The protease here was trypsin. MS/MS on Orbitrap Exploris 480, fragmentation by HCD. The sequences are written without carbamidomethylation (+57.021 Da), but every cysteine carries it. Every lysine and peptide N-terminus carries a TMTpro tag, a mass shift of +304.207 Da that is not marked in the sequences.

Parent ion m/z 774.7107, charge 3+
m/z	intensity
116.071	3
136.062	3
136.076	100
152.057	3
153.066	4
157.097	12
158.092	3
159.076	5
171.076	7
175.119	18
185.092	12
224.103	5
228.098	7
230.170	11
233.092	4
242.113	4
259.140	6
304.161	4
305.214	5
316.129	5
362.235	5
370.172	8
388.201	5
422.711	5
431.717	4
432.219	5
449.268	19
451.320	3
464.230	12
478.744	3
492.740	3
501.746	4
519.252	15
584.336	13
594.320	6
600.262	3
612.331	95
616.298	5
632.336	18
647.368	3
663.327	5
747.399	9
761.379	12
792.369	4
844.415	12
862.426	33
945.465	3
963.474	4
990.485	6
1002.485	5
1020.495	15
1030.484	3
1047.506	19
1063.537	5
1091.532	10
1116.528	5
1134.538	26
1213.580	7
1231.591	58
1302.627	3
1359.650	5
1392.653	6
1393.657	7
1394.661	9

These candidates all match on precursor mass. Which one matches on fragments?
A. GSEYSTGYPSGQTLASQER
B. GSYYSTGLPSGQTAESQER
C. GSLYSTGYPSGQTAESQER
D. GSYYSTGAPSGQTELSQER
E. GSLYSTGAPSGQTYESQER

Which one? D, GSYYSTGAPSGQTELSQER. b and y ion matches: 7 for A, 12 for B, 6 for C, 21 for D and 6 for E.

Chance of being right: 99%
Annotated peaks: 175.119 y1+; 304.161 y2+; 432.219 y3+; 519.252 y4+; 632.336 y5+; 761.379 y6+; 431.717 y7++; 990.485 y8+; 1047.506 y9+; 1134.538 y10+; 1231.591 y11+; 616.298 y11++; 1302.627 y12+; 1359.650 y13+; 362.235 b1+; 449.268 b2+; 612.331 b3+; 862.426 b5+; 963.474 b6+; 1020.495 b7+; 1091.532 b8+; 158.092 y1-NH3+; 422.711 y7-H2O++; 1030.484 y9-NH3+; 1116.528 y10-H2O+; 1213.580 y11-H2O+; 594.320 b3-H2O+; 844.415 b5-H2O+; 945.465 b6-H2O+; 1002.485 b7-H2O+; 584.336 a3+; 1063.537 a8+; 157.097 PS-CO internal; 159.076 TG internal; 185.092 PS internal; 224.103 PSG-H2O internal; 242.113 PSG internal; 370.172 PSGQ internal; 600.262 PSGQTE internal; 136.076 Y immonium; 305.214 intact tag